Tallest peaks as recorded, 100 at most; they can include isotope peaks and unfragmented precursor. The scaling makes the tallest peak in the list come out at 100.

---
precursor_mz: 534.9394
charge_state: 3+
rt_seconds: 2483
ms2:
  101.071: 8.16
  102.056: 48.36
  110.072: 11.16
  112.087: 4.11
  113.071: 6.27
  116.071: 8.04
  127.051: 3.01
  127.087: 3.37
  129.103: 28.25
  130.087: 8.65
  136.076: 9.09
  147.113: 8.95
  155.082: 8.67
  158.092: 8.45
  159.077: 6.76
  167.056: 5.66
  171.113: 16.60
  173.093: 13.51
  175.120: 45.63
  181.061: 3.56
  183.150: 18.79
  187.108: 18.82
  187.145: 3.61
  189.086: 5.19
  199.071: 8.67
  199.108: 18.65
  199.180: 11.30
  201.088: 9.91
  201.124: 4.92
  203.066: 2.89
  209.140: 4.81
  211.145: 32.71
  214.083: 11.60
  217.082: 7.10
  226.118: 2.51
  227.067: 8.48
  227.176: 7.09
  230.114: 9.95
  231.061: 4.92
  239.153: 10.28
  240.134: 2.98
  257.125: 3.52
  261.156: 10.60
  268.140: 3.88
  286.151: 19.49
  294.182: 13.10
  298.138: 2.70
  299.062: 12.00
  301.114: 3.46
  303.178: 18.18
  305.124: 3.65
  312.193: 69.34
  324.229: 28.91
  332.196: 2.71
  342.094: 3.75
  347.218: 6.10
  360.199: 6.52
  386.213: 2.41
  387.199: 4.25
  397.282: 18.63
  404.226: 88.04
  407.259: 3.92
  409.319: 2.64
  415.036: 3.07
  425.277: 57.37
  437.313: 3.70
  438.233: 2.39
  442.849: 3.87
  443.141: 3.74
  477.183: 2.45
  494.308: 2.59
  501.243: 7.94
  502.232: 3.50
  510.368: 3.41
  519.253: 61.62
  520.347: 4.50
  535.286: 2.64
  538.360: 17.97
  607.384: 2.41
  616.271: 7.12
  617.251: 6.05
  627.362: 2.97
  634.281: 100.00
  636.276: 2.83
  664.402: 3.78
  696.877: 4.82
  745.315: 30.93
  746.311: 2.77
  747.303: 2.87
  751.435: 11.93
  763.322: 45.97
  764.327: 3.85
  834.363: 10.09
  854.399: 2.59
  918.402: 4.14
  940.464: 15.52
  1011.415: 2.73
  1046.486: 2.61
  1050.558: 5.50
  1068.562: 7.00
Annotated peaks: 175.120 [y1]; 303.178 [y2]; 404.226 [y3]; 519.253 [y4]; 634.281 [y5]; 763.322 [y6]; 834.363 [y7]; 199.108 [b2]; 312.193 [b3]; 425.277 [b4]; 538.360 [b5]; 158.092 [y1-NH3]; 286.151 [y2-NH3]; 386.213 [y3-H2O]; 387.199 [y3-NH3]; 501.243 [y4-H2O]; 502.232 [y4-NH3]; 616.271 [y5-H2O]; 617.251 [y5-NH3]; 745.315 [y6-H2O]; 294.182 [b3-H2O]; 520.347 [b5-H2O]; 607.384 [b6-H2O]; 664.402 [b7-H2O]; 751.435 [b8-H2O]; 171.113 [a2]; 397.282 [a4]; 510.368 [a5]; 159.077 [SA internal]; 173.093 [AE-CO internal]; 183.150 [PL-CO internal]; 189.086 [DT-CO internal]; 199.071 [DT-H2O internal]; 199.180 [LI-CO internal]; 201.088 [AE internal]; 201.124 [IS internal]; 203.066 [DD-CO internal]; 211.145 [PL internal]; 217.082 [DT internal]; 227.176 [LI internal]; 230.114 [TQ internal]; 231.061 [DD internal]; 324.229 [PLI internal]; 437.313 [PLII internal]; 101.071 [Q immonium]; 102.056 [E immonium]; 112.087 [R-NH3 immonium]; 764.327 [y6 iso1]
Proposed sequence: TPLIISGSAEDDTQR
Conf.: 99%
Calculated monoisotopic mass: 1601.7897 Da | Mass error: +4.2 ppm | Matched intensity: 75% | Backbone bonds with an ion: 11 of 14 | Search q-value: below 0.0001 | Source protein: Protein translocase subunit SecA (secA, A0AAE6M922) | Position in protein: 222-236 | Precursor neutral mass: 1601.796 Da | Residues whose order the peaks leave open: T1-P2, S6-S8

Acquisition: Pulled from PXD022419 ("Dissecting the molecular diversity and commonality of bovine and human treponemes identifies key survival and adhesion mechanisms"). The sample: material: cell pellet. The proteins had been digested by trypsin. The spectra were recorded on Q Exactive.